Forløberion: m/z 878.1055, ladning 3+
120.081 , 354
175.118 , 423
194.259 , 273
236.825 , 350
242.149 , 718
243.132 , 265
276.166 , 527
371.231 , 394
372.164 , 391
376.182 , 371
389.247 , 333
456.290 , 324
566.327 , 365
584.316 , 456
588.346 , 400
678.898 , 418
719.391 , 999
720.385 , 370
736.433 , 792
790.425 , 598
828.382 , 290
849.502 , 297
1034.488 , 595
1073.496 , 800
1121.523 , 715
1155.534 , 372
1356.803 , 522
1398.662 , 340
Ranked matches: {"LAGNPLAVIFDGDDLSDEAMQAITR": "95%"}
Modifications: none
Chemical formula: C113H182N30O40S
Mass error: +3.7 ppm
Matched intensity: 55%
Bonds covered: 11 of 24
Precursor neutral mass: 2631.295 Da
Residues whose order the peaks leave open: L1-G3, N4-L6, A7-V8, I9-L15, D17-E18, Q21-A22
Peak annotations:
120.081 → immonium F
175.118 → y1
242.149 → b3
276.166 → y2
376.182 → int IFD
389.247 → y3
566.327 → b6
588.346 → y5
719.391 → y6
736.433 → b8
790.425 → y7
1034.488 → y9
1121.523 → y10

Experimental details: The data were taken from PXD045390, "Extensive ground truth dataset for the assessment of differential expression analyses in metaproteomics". Cleaved with trypsin. The mass spectrometer used was Orbitrap Exploris 480, with HCD as the fragmentation method.